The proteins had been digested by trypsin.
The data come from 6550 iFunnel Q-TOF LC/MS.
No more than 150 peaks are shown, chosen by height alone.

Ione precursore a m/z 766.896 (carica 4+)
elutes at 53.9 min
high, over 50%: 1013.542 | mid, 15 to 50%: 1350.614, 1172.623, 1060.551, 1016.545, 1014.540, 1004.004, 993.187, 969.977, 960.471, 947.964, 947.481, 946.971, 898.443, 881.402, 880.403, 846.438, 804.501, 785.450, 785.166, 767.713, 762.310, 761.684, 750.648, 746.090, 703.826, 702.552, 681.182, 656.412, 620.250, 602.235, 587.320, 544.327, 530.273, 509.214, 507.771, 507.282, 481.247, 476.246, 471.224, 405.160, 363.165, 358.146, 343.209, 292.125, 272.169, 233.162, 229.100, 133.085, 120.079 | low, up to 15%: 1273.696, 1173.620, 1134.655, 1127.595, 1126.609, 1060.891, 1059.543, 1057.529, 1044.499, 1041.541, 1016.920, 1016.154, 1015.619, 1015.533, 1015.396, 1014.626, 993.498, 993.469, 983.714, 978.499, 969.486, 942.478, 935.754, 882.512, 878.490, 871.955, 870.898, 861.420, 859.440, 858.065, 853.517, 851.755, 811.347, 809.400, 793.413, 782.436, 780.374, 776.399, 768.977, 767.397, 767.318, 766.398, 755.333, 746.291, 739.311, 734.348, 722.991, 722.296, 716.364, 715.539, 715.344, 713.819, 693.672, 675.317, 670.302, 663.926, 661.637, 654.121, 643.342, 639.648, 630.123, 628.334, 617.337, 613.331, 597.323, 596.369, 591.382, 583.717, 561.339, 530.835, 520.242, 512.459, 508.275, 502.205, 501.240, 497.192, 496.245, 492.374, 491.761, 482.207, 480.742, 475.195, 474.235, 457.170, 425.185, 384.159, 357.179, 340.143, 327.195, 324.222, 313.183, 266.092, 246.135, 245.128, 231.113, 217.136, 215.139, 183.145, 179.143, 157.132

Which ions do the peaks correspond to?
272.169  y2
343.209  y3
656.412  y6
785.450  y7
1013.542  y9
507.282  y9++
1126.609  y10
1273.696  y11
898.443  y15++
946.971  y16++
292.125  b2
363.165  b3
476.246  b4
846.438  b8
960.471  b9
1059.543  b10
1172.623  b11
628.334  y11-H2O++
715.344  b7-H2O
942.478  b9-H2O
1041.541  b10-H2O
357.179  int. ELN
405.160  int. PFC(cam)
471.224  int. IPME
620.250  int. PFC(cam)SQ
767.318  int. PFC(cam)SQF
120.079  imm(F)
947.481  y16++ 13C
1014.540  y9 13C
1173.620  b11 13C

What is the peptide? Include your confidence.
YQALGAELNVLPFC(cam)SQFIPMEIISAPR (99%)

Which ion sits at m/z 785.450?
Assignment for m/z 785.450: y7, i.e. the last 7 residues (EIISAPR), charge 1+.

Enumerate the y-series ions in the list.
y2, y3, y6, y7, y9, y10, y11, y15 and y16.

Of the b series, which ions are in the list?
b2, b3, b4, b8, b9, b10 and b11.